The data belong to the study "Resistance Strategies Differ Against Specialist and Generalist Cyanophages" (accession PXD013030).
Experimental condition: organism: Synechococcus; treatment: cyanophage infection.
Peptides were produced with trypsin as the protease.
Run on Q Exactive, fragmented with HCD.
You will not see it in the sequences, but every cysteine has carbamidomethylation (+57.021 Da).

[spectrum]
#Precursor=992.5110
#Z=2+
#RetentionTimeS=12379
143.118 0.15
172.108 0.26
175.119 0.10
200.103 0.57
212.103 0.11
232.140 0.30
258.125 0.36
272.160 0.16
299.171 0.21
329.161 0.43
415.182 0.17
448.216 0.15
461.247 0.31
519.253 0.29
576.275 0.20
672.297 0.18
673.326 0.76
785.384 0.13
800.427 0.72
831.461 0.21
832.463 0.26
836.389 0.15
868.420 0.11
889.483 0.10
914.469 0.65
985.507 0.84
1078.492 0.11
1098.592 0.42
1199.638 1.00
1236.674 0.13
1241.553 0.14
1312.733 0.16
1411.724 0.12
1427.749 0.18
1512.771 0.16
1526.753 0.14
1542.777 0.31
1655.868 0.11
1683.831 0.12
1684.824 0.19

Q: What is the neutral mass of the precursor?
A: The value is 1983.007 Da, the product of (m/z − 1.00728) and 2.

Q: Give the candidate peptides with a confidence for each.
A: AWALDDITLANPALATDGR
Est. probability: 99%
Competing matches: n/a

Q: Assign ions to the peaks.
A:
- 175.119: y(1)
- 212.103: internal NP
- 232.140: y(2)
- 258.125: b(2)
- 299.171: internal LAN
- 329.161: b(3)
- 415.182: internal ALDD
- 448.216: y(4)
- 519.253: y(5)
- 672.297: b(6)
- 785.384: b(7)
- 800.427: y(8)
- 868.420: b(8)-18
- 914.469: y(9)
- 985.507: y(10)
- 1098.592: y(11)
- 1199.638: y(12)
- 1312.733: y(13)
- 1427.749: y(14)
- 1542.777: y(15)
- 1655.868: y(16)